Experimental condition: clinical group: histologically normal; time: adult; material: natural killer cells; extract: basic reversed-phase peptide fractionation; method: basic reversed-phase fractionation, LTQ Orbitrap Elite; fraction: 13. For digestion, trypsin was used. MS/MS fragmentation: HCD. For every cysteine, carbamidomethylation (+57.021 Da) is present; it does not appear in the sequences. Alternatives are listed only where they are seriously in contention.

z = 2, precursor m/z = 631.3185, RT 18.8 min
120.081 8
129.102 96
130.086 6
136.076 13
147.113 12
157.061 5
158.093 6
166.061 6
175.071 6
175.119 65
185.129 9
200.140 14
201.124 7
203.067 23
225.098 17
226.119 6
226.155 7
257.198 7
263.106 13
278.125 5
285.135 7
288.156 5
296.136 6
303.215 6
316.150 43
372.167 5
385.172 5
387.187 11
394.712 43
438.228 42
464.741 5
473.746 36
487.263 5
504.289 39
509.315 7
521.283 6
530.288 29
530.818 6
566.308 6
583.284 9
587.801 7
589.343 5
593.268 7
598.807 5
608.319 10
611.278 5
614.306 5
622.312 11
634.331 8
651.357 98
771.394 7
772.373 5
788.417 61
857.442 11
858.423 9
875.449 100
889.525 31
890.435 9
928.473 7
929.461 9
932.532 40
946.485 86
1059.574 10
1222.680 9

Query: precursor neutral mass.
First m/z − 1.00728, then × 2: 1260.622 Da.

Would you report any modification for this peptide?
The answer is no.

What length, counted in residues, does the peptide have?
11 residues.

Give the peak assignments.
immonium F (120.081); y(1)-NH3 (158.093); a(2) (175.071); y(1) (175.119); IA internal (185.129); b(2) (203.067); SH internal (225.098); ASH-H2O internal (278.125); HF internal (285.135); a(3) (288.156); ASH internal (296.136); y(2) (303.215); b(3) (316.150); SHF internal (372.167); b(4) (387.187); y(6) 2+ (394.712); y(7) 2+ (438.228); y(8)-H2O 2+ (464.741); y(8) 2+ (473.746); y(4)-NH3 (487.263); y(4) (504.289); y(9)-H2O 2+ (521.283); y(9) 2+ (530.288); a(6) (583.284); y(10) 2+ (587.801); b(6)-H2O (593.268); b(6) (611.278); p-H2O 2+ (622.312); y(5)-NH3 (634.331); y(5) (651.357); y(6)-NH3 (771.394); y(6) (788.417); y(7)-H2O (857.442); y(7)-NH3 (858.423); y(7) (875.449); y(8)-H2O (928.473); y(8)-NH3 (929.461); y(8) (946.485); y(9) (1059.574)

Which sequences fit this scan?
SDIASHFSNKR
Certainty: almost certain, 99%
Could also be: none